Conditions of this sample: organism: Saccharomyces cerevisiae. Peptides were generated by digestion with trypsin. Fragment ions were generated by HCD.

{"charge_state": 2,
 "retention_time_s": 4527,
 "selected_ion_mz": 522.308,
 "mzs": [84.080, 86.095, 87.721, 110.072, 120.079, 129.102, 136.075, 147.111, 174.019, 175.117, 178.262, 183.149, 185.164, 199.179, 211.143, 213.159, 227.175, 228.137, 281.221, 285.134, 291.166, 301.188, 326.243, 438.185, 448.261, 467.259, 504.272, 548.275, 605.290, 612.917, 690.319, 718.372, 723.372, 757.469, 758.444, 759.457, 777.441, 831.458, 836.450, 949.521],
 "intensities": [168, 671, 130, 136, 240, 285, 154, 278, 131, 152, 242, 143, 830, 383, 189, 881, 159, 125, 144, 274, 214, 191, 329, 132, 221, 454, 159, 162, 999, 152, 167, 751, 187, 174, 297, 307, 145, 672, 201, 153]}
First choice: VLLLGAGESGK (very strong)
Modifications: none
Formula: C46H82N12O15
Theoretical neutral mass: 1042.6023 Da
Backbone bonds with an ion: 6 of 10
Residues whose order the peaks leave open: V1-L2, A6-E8, S9-G10
Marked peaks: [(147.111, "y1 +K"), (291.166, "y3 +SG"), (548.275, "y6 +AGE"), (605.290, "y7 +G"), (718.372, "y8 +L"), (831.458, "y9 +L"), (213.159, "b2 +VL"), (326.243, "b3 +L"), (129.102, "y1-H2O"), (185.164, "a2"), (199.179, "LL-CO internal"), (227.175, "LL internal"), (84.080, "K-NH3 immonium"), (86.095, "L/I immonium")]